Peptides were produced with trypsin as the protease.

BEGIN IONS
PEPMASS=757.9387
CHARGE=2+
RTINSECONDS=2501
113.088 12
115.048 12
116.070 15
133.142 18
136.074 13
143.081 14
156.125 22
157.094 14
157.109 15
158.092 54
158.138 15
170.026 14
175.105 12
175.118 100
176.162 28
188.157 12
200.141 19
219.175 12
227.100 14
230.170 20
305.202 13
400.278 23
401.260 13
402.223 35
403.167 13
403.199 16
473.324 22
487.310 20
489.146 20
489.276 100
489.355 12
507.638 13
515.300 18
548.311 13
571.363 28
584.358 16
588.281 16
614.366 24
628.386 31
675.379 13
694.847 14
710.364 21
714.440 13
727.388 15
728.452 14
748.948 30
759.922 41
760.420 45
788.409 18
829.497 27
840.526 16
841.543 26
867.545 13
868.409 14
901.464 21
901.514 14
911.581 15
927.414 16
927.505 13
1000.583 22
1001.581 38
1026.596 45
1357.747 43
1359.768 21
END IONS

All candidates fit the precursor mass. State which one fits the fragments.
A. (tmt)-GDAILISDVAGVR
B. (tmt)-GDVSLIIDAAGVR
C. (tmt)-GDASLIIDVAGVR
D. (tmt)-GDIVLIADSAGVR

Which one? D, (tmt)-GDIVLIADSAGVR. Per candidate, the matched b and y ions number 2 for A, 2 for B, 2 for C and 10 for D.

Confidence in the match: 0.99
Marked peaks: 157.109 is y1-H2O, 158.092 is y1-NH3, 175.118 is y1, 230.170 is cleaved tag, 402.223 is b2, 487.310 is a3, 489.276 is y5, 515.300 is b3, 614.366 is b4, 748.948 is p-H2O²⁺, 840.526 is b6, 901.514 is y9, 911.581 is b7, 1000.583 is y10, 1026.596 is b8